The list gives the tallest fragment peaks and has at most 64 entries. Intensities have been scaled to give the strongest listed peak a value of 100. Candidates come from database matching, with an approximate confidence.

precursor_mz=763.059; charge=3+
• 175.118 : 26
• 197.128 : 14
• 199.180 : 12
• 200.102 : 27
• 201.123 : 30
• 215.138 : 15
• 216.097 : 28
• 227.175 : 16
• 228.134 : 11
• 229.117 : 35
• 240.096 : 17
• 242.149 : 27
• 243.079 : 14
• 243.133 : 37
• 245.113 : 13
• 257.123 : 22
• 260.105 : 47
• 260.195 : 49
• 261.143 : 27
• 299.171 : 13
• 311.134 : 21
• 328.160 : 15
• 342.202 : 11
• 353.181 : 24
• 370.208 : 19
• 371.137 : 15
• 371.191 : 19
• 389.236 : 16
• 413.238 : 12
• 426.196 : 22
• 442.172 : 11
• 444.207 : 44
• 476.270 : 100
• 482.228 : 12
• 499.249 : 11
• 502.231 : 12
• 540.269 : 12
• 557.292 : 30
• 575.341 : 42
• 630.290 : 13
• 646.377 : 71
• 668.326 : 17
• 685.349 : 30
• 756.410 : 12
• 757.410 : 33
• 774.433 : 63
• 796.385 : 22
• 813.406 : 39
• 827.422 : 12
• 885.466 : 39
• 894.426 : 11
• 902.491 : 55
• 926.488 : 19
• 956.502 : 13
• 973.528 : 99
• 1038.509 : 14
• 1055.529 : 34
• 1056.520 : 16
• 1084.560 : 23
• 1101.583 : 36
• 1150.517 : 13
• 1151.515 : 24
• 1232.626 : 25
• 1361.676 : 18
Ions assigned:
476.270 → y_4
973.528 → y_9
646.377 → y_6
774.433 → y_7
902.491 → y_8
260.195 → y_2
260.105 → internal MQ
444.207 → b_4
575.341 → y_5
813.406 → b_7
885.466 → y_8-NH3
243.133 → internal LE
1101.583 → y_10
229.117 → b_2
1055.529 → b_9
757.410 → y_7-NH3
201.123 → a_2
557.292 → b_5
685.349 → b_6
216.097 → internal SQ
200.102 → internal QA
242.149 → internal QL
1232.626 → y_11
353.181 → internal QLE-H2O
1084.560 → y_10-NH3
796.385 → b_7-NH3
257.123 → internal QQ
426.196 → b_4-H2O
370.208 → internal QLQ
371.191 → internal QLE
926.488 → b_8
1361.676 → y_12
668.326 → b_6-NH3
389.236 → y_3
215.138 → internal LE-CO
328.160 → internal QAQ
1038.509 → b_9-NH3
299.171 → internal QAV
956.502 → y_9-NH3
540.269 → b_5-NH3
502.231 → internal QLEM
499.249 → internal QQLE
First choice: LDSQLQQLEMQAQQAVSELK (confidence 0.99)
Modifications: none | Elemental formula: C96H163N27O35S | Intensity explained: 80% | Cleavages seen: 16 of 19 | Precursor neutral mass: 2286.155 Da | Order not shown by the fragments: L1-D2, S3-Q4, L19-K20

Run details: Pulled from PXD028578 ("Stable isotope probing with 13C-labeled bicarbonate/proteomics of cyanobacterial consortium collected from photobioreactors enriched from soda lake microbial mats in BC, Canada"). The sample was prepared from Phormidium sp. OSCR. The sample: material: cell pellet; treatment: 13C-bicarbonate (2% 13C); setting: stirred photobioreactor, 16:8 h light:dark. Digestion protease: trypsin. Spectra from Q Exactive, fragmentation method HCD.